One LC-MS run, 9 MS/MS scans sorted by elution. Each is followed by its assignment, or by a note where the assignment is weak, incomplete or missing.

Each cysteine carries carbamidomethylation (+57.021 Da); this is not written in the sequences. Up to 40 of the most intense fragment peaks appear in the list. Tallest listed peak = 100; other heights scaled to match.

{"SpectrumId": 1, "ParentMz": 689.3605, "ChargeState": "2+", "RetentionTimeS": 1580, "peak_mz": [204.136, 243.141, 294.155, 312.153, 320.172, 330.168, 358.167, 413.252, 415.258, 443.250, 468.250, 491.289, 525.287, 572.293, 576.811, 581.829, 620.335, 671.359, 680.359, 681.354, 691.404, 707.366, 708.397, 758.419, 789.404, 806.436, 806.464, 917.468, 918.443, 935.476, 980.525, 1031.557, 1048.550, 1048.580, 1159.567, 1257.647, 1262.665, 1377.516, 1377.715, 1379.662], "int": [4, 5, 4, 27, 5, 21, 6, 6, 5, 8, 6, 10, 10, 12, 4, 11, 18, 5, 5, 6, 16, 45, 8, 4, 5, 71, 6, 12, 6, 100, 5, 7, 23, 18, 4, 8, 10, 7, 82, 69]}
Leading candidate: DTLLEVSETSKR
Chance of being right: 99%
Molecular formula: C57H100N16O23
Calculated monoisotopic mass: 1376.7147 Da
Mass error: -6.0 ppm
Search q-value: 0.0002
Protein: Pantothenate synthetase (panC, Q8X930)
Matched peaks: b3-H2O (312.153); b3 (330.168); a4 (415.258); b4 (443.250); y4 (491.289); b5 (572.293); y5 (620.335); b6 (671.359); precursor-H2O 2+ (680.359); y6 (707.366); y7-NH3 (789.404); y7 (806.436); y8-H2O (917.468); y8-NH3 (918.443); y8 (935.476); y9 (1048.550); precursor (1377.715)

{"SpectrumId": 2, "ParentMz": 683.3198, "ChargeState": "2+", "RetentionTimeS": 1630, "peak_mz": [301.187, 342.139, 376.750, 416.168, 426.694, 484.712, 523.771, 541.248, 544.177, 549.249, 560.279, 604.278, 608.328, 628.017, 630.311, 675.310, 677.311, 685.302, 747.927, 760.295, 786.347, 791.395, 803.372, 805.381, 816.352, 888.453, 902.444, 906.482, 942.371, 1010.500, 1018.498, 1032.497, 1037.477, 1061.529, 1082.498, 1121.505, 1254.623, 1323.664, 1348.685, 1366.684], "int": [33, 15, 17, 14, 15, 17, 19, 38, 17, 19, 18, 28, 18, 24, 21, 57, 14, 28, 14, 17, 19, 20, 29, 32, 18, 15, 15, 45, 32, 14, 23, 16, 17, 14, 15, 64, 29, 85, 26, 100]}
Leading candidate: MIGNFQGEGMPGK
Chance of being right: 85%
Alternatives: none of these (15%)
Molecular formula: C58H92N16O18S2
Calculated monoisotopic mass: 1364.6217 Da
Mass error: +2.5 ppm
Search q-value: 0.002
Protein: Uronate isomerase (uxaC, P0A8G3)
Matched peaks: y3 (301.187); y7 (675.310); y8-NH3 (786.347); y8 (803.372); y11 (1121.505)

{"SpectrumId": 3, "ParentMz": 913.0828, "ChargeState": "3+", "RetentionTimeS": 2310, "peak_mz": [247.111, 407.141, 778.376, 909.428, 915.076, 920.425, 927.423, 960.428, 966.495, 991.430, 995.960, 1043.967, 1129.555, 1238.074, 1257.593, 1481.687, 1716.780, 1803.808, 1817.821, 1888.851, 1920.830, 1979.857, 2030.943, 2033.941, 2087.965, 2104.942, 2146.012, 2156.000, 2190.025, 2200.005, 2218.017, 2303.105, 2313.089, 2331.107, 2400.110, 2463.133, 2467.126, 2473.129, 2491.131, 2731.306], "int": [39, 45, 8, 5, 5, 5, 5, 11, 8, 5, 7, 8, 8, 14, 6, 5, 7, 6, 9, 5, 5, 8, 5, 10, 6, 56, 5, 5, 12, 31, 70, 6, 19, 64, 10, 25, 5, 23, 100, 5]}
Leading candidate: SVDPSRPVQYEGGGADTTATDIICPM
Chance of being right: 90%
Molecular formula: C114H181N31O43S2
Calculated monoisotopic mass: 2736.2371 Da
Mass error: -3.8 ppm
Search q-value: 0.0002
Protein: Beta-galactosidase (lacZ, P00722)
Matched peaks: y2 (247.111); y3 (407.141); b18 2+ (909.428); y8 (920.425); b9 (966.495); b21-H2O 2+ (1043.967); b10 (1129.555); b17 (1716.780); b18 (1817.821); b19 (1888.851); b21 (2104.942); a22 (2190.025); b22-H2O (2200.005); b22 (2218.017); a23 (2303.105); b23-H2O (2313.089); b23 (2331.107); a24 (2463.133); b24-H2O (2473.129); b24 (2491.131)

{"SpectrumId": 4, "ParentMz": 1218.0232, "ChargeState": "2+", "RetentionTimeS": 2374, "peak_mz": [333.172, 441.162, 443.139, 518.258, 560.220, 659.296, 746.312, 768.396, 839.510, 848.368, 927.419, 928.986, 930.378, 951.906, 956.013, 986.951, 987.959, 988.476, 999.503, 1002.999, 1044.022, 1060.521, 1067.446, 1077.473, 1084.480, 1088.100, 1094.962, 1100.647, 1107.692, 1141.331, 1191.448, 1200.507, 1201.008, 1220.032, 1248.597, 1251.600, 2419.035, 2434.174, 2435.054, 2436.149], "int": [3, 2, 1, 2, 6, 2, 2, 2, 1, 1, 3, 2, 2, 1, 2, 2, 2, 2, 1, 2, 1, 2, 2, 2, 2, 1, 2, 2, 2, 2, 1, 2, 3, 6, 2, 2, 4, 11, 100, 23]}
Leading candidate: TEDDVVSTDFNGEVCTSVFDAK
Chance of being right: 90%
Molecular formula: C102H155N25O42S
Calculated monoisotopic mass: 2434.0482 Da
Mass error: -6.7 ppm
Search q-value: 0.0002
Protein: Glyceraldehyde-3-phosphate dehydrogenase A (gapA, P0A9B4)
Matched peaks: y3 (333.172); b4-H2O (443.139); b5 (560.220); b6 (659.296); b7 (746.312); y8 (927.419); y18 2+ (987.959); precursor (2435.054)

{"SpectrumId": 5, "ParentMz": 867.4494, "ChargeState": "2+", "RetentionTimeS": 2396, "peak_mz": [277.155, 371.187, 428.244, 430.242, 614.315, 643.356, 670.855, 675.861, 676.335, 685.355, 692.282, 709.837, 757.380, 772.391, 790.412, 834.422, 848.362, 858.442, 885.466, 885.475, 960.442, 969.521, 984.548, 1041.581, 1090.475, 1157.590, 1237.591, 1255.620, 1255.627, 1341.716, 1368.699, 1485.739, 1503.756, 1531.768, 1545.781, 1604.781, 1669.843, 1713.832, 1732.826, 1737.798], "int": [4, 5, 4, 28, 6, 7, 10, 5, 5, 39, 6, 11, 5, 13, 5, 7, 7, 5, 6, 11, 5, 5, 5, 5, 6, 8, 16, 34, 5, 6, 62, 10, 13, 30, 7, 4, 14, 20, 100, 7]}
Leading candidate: LQELKDELGDNLYIA
Chance of being right: 65%
Alternatives: none of these (35%)
Matched peaks: b3 (371.187); b12-H2O 2+ (675.861); b12-NH3 2+ (676.335); b13-H2O 2+ (757.380); precursor-H2O 2+ (858.442); b8 (969.521); b11-H2O (1237.591); b11 (1255.620); b12 (1368.699); b13 (1531.768)

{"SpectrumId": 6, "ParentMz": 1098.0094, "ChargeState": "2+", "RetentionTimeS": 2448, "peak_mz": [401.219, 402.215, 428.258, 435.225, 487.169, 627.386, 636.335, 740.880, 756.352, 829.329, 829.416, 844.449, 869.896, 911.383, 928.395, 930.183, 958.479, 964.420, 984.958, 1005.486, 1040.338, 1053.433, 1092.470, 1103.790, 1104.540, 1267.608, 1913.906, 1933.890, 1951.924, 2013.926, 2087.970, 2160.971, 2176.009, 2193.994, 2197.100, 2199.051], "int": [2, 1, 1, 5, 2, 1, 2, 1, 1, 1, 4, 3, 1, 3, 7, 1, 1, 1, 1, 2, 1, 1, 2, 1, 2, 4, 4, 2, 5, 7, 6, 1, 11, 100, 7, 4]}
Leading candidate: NEQDGGDLVYFQGHISPGVY
Chance of being right: 90%
Molecular formula: C98H139N25O33
Calculated monoisotopic mass: 2193.9967 Da
Mass error: +3.4 ppm
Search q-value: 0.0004
Protein: Pyruvate dehydrogenase E1 component (aceE, P0AFG9)
Matched peaks: y4 (435.225); b4 (487.169); b8 (829.329); y8 (829.416); b9-NH3 (911.383); b9 (928.395); y10 (1104.540); y11 (1267.608); y18-H2O (1933.890); y18 (1951.924); b19 (2013.926)

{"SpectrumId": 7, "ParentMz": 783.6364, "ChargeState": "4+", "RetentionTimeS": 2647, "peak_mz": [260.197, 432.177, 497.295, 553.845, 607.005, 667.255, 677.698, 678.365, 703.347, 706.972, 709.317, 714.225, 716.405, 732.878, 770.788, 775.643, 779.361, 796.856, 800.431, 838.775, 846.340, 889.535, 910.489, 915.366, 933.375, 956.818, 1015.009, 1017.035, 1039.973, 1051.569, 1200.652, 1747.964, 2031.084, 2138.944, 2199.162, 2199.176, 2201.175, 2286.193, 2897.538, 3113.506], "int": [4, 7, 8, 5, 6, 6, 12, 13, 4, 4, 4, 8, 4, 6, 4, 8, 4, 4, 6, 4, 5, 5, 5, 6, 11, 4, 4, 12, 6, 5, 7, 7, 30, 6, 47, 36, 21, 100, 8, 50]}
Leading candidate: GETNTDDLSPAPDAWSRPDIPLHALAMLK
Chance of being right: 90%
Molecular formula: C137H215N37O45S
Calculated monoisotopic mass: 3130.5393 Da
Mass error: -7.3 ppm
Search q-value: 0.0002
Protein: Aconitate hydratase B (acnB, P36683)
Matched peaks: y2 (260.197); y9 2+ (497.295); y10 2+ (553.845); y16 3+ (607.005); y18 3+ (677.698); y22 3+ (800.431); y23 3+ (838.775); b8 (846.340); b9-H2O (915.366); b9 (933.375); y19 2+ (1051.569); y15 (1747.964); y18 (2031.084); b20 (2138.944); y20 (2199.176); y21 (2286.193)

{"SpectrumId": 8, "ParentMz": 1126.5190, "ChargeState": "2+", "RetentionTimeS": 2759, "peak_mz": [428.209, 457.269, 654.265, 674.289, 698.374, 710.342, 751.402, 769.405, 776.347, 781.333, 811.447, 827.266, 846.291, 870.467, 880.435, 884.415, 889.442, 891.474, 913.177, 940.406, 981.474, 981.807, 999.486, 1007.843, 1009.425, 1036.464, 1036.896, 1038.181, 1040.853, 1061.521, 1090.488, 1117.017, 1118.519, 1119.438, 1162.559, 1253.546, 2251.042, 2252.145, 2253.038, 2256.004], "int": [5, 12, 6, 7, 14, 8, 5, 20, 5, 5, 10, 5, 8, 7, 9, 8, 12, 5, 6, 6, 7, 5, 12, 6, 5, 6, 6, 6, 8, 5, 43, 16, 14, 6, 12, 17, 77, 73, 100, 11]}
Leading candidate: EIVNEIATEYPDVELAHM(ox)Y
Chance of being right: 90%
Molecular formula: C100H150N22O35S
Calculated monoisotopic mass: 2251.0355 Da
Mass error: -5.3 ppm
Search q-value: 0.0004
Protein: 3-isopropylmalate dehydrogenase (leuB, P30125)
Matched peaks: b6 (698.374); b7-H2O (751.402); b7 (769.405); b8 (870.467); b9-H2O (981.474); b9 (999.486); y9 (1090.488); b10 (1162.559); y10 (1253.546)

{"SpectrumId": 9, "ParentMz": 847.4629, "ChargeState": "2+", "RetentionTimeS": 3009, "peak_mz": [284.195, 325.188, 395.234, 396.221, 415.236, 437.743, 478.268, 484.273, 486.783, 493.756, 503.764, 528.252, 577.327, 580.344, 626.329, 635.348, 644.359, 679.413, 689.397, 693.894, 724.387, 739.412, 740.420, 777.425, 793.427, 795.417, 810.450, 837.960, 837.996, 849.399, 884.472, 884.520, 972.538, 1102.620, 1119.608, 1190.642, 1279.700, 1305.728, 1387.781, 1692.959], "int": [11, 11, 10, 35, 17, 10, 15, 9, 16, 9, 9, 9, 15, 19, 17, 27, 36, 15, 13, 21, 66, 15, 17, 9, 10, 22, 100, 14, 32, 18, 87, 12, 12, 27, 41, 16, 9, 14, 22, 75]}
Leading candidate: AIVMPNLAPPVTTVEAA
Chance of being right: 90%
Molecular formula: C76H128N18O23S
Calculated monoisotopic mass: 1692.9120 Da
Mass error: -0.5 ppm
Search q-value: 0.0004
Protein: Dihydroorotase (pyrC, Q8X8N8)
Matched peaks: b3 (284.195); internal-PNL (325.188); internal-PNLA (396.221); b4 (415.236); b6 (626.329); b7 (739.412); b8-NH3 (793.427); b8 (810.450); y9 (884.472); b13 (1305.728)

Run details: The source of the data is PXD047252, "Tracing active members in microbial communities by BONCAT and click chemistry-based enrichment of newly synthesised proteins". Organisms in this study: Saccharomyces cerevisiae and Escherichia coli str. K-12 substr. W3110. Digestion: trypsin. Source instrument: Bruker Daltonics timsTOF series.